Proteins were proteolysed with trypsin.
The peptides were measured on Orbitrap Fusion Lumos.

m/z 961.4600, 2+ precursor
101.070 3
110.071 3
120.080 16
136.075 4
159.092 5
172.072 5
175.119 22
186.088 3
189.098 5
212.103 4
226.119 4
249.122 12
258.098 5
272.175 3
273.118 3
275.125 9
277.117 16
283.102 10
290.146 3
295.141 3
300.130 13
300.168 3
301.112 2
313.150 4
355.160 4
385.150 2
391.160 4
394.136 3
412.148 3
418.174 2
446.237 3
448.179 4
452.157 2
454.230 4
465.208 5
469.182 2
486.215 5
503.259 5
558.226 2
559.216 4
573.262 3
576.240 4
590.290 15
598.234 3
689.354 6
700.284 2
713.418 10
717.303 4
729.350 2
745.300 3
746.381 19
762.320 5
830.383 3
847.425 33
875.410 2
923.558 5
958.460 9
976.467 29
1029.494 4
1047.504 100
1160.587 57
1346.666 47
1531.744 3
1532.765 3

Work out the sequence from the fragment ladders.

The precursor ion (m/z 961.4600, charge 2+) has a neutral mass of 1920.905 Da.

y series from the C-terminal end, starting value H2O + H+ (19.018):
y1 175.119: +156.101 = R
y2 290.146: +115.027 = D
y? 446.237: +156.091 = possibly R, or G + V (order not shown)
y? 503.259: +57.022 = G
y? 590.290: +87.031 = S
y? 689.354: +99.064 = V
y? 746.381: +57.027 = G
y? 847.425: +101.044 = T
y? 976.467: +129.042 = E
y? 1047.504: +71.037 = A
y? 1160.587: +113.083 = L/I
y? 1346.666: +186.079 = W
y? 1531.744: +185.078 = possibly A + N, or G + Q (order not shown)
MH+ minus the last y ion: 390.17 = a gap, not read here

b series from the N-terminal end, starting value H+ (1.007):
b2 277.117: +276.110 = possibly E + F (order not shown)
b3 391.160: +114.043 = N
b4 448.179: +57.019 = G
b5 576.240: +128.061 = Q
b6 762.320: +186.080 = W
b7 875.410: +113.090 = L/I

These singly charged ions give only part of the sequence: {276.110}NGQWLAETGVSG{156.091}DR. L stands for leucine or isoleucine, which have the same mass.

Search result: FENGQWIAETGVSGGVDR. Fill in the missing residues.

276.110: FE, 276.111 by calculation
156.091: GV, 156.090 by calculation
Whole peptide: calculated 1920.897 Da, measured 1920.905.

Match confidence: very high
Interpreted peaks: Imm-Q at 101.070, Imm-F at 120.080, Imm-W at 159.092, int NG at 172.072, y1 at 175.119, int GQ at 186.088, a2 at 249.122, int WI-CO at 272.175, y2-NH3 at 273.118, b2 at 277.117, int ENG-H2O at 283.102, y2 at 290.146, int NGQ at 300.130, int WI at 300.168, int ENG at 301.112, b3 at 391.160, y4 at 446.237, b4 at 448.179, y5 at 503.259, b5-H2O at 558.226, b5-NH3 at 559.216, y6-NH3 at 573.262, b5 at 576.240, y6 at 590.290, y7 at 689.354, y8-NH3 at 729.350, b6-NH3 at 745.300, y8 at 746.381, b6 at 762.320, y9 at 847.425, b7 at 875.410, y10-H2O at 958.460, y10 at 976.467, y11-H2O at 1029.494, y11 at 1047.504, y12 at 1160.587, y13 at 1346.666, y15 at 1531.744